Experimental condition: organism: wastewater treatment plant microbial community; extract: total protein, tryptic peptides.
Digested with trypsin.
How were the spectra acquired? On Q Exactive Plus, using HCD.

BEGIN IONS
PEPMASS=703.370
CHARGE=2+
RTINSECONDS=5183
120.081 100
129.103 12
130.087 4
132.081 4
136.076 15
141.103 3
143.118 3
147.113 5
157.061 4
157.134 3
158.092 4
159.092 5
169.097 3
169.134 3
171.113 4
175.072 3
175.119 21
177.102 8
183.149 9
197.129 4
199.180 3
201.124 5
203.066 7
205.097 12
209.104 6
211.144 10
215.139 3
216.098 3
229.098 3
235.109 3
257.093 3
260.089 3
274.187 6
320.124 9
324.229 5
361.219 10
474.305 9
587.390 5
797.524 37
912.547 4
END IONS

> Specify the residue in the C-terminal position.
The residue is arginine (R).

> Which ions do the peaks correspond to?
175.119 is y1, 274.187 is y2, 361.219 is y3, 474.305 is y4, 587.390 is y5, 797.524 is y7, 912.547 is y8, 205.097 is b2, 320.124 is b3, 158.092 is y1-NH3, 177.102 is a2, 157.061 is internal-SS-H2O, 175.072 is internal-SS, 183.149 is internal-PL-CO, 201.124 is internal-LS, 203.066 is internal-DS, 211.144 is internal-PL, 260.089 is internal-GDS, 324.229 is internal-PLL, 120.081 is immonium F

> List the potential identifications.
FGDSSDPLLLSVR (confidence 99%)

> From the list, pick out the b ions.
b2 and b3.

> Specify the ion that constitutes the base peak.
Ion: immonium F. m/z: 120.081. Corresponds to the immonium ion of phenylalanine.

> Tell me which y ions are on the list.
y1, y2, y3, y4, y5, y7 and y8.

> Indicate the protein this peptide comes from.
Pyruvate, phosphate dikinase (CRU78_13630, A0A6A7RVL7, Candidatus Accumulibacter), residues 88 to 100.